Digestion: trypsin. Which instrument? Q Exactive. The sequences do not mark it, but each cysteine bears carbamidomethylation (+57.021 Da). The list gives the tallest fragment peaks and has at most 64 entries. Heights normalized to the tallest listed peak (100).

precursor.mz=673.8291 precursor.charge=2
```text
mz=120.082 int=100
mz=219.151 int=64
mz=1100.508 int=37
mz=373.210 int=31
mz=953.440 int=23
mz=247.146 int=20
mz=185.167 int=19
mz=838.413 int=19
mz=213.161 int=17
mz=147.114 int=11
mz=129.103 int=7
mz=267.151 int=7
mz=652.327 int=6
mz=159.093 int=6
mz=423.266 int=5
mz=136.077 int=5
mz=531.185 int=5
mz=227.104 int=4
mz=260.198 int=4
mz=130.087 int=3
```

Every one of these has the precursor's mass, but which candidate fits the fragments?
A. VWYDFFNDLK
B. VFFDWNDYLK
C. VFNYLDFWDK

B, peptide VFFDWNDYLK. Matched b and y ions by option: 2 for A, 8 for B and 3 for C.

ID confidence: near certain
Identified fragments: {"y1": 147.114, "y2": 260.198, "y3": 423.266, "y5": 652.327, "y6": 838.413, "y7": 953.440, "y8": 1100.508, "b2": 247.146, "y1-H2O": 129.103, "y1-NH3": 130.087, "a2": 219.151, "internal DWND": 531.185, "F immonium": 120.082, "Y immonium": 136.077, "W immonium": 159.093}